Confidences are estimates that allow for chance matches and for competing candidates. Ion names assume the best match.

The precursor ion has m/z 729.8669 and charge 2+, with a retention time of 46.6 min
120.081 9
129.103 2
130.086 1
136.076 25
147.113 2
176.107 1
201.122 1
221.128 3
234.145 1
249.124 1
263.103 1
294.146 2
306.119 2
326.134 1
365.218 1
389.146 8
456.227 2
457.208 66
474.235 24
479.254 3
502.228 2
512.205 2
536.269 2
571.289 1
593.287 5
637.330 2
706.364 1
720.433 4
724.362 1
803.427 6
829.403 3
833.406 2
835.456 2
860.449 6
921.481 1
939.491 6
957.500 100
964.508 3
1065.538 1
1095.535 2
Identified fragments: y1+ +K = 147.113, y2+ +S = 234.145, y5+ +SQS = 536.269, y6+ +G = 593.287, y8+ +PL = 803.427, y9+ +G = 860.449, y10+ +P = 957.500, y10++ = 479.254, b3+ +YD(-h2o)Q = 389.146, b4+ +I = 502.228, y1-H2O+ = 129.103, y1-NH3+ = 130.086, y10-H2O+ = 939.491, a4+ = 474.235, int IPGP = 365.218, Imm-Y = 136.076
Candidate: YD(-h2o)QIPGPLGSQSSK
Certainty: probable
PTMs: dehydration on D2
Formula: C64H99N17O22
Bonds covered: 8 of 13
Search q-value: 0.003
Protein: Putative trihydroxynaphthalene reductase (tih, A7DWM6)
Location: 13-26
Precursor neutral mass: 1457.719 Da

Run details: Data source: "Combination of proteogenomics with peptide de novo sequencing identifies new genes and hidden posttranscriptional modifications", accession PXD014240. Source organism: Sordaria macrospora. The sample: strain: R19027 (wild type); genotype: wild type; genome: PRJNA391581; material: mycelium; time: 7 days; medium: BMM liquid medium; method: trypsin digestion, pH 8. Digestion: trypsin.